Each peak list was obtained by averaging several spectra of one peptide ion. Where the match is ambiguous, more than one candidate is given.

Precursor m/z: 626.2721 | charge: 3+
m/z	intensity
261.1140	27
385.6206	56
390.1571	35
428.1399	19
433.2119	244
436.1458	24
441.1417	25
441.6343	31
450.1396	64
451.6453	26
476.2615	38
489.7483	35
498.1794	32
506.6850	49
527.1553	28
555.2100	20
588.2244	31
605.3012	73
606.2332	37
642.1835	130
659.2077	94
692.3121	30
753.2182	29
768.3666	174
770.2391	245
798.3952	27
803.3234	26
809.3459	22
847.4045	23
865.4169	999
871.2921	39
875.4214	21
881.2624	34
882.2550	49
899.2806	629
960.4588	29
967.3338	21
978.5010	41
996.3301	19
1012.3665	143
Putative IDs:
#1 C[+57.0215]HNDDQELPYESELK (0.99)
Intensity explained: 90%
Bond coverage: 8 of 14
Residues whose order the peaks leave open: C1-D4, S12-K15
Fragment annotation:
- y4, 476.2615
- y5, 605.3012
- y6, 768.3666
- y7, 865.4169
- y7²⁺, 433.2119
- y8, 978.5010
- y8²⁺, 489.7483
- b4, 527.1553
- b5, 642.1835
- b6, 770.2391
- b6²⁺, 385.6206
- b7, 899.2806
- b7²⁺, 450.1396
- b8, 1012.3665
- b8²⁺, 506.6850
- b9²⁺, 555.2100
- y7-H2O, 847.4045
- b6-NH3, 753.2182
- b7-H2O, 881.2624
- b7-NH3, 882.2550
- b7-H2O²⁺, 441.1417
- b7-NH3²⁺, 441.6343
- b8-NH3²⁺, 498.1794
- a7, 871.2921
- internal PY, 261.1140
- internal PYE, 390.1571
- internal PYESE, 606.2332

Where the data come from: Sampled organism(s): Zea mays. Precursor fragmentation: CID.